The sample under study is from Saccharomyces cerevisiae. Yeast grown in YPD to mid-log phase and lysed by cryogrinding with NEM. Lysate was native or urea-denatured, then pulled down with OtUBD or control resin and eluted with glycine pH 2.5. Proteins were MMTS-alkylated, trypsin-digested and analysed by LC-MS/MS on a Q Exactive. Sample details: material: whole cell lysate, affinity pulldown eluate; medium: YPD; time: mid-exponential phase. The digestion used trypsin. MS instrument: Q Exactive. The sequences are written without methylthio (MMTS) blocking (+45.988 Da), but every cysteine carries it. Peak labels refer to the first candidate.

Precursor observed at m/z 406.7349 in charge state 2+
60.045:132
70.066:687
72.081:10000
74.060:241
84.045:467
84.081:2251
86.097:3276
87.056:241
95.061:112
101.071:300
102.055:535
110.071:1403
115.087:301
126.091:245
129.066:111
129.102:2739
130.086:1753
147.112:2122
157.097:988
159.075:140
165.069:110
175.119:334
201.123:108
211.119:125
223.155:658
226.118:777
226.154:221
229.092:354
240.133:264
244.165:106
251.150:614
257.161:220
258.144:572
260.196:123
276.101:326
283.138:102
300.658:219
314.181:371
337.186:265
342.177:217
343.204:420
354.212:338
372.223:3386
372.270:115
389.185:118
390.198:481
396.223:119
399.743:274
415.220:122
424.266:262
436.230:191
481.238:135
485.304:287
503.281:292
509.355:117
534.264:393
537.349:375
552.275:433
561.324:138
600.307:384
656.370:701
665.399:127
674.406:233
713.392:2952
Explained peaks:
ion	m/z
y1 +K	147.112
y3 +PQ	372.223
y4 +L	485.304
y6 +GN	656.370
y7 +G	713.392
b2 +VG	157.097
y1-NH3	130.086
y2-H2O	257.161
y2-NH3	258.144
y3-H2O	354.212
a2	129.102
PQ internal	226.118
GGN internal	229.092
GGNL internal	342.177
imm(P)	70.066
imm(V)	72.081
imm(Q-NH3)	84.045
imm(K-NH3)	84.081
imm(L/I)	86.097
imm(N)	87.056
imm(Q)	101.071
Match: VGGNLPQK (confidence 0.99)
Measured neutral mass: 811.455 Da | Order not fixed by the main ion series: G3-N4, P6-Q7